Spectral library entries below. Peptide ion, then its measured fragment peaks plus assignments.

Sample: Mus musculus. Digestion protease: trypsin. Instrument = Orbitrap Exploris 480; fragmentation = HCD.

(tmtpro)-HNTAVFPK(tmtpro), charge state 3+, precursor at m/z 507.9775
[974.549,0.460] [b(6)]
[819.429,0.116]
[814.410,0.249]
[813.412,0.206]
[745.440,0.122]
[714.391,0.508]
[713.432,0.318]
[695.446,1.000] [y(3)]
[681.397,0.153]
[674.427,0.154]
[642.395,0.118]
[632.356,0.206]
[629.401,0.123]
[600.347,0.135]
[598.393,0.627]
[595.377,0.323]
[582.336,0.119]
[560.377,0.215]
[548.377,0.778] [y(2)]
[529.309,0.174]
[501.315,0.165]
[487.778,0.748] [b(6)++]
[480.634,0.125]
[451.785,0.111]
[451.323,0.920] [y(1)]
[448.900,0.190]
[447.292,0.835]
[442.277,0.241] [b(1)]
[425.750,0.128]
[411.753,0.151]
[400.244,0.113]
[391.730,0.145]
[388.291,0.120]
[376.254,0.257]
[367.739,0.154]
[357.699,0.649]
[348.694,0.429]
[348.226,0.127] [y(3)++]
[347.206,0.265]
[343.701,0.110]
[335.187,0.141]
[334.696,0.237]
[326.183,0.140]
[325.069,0.114]
[322.190,0.125]
[305.216,0.390] [cleaved tag]
[300.677,0.368]
[291.672,0.429]
[277.674,0.220]
[267.082,0.140]
[250.153,0.231]
[233.182,0.116]
[230.172,0.225]
[221.642,0.222] [b(1)++]
[217.135,0.184]
[213.088,0.380]
[207.644,0.150]
[185.093,0.114]
[175.120,0.315]
[166.087,0.232]
[159.093,0.369]
[158.093,0.116]
[136.077,0.203]
[120.082,0.369] [immonium F]
ID confidence: 0.85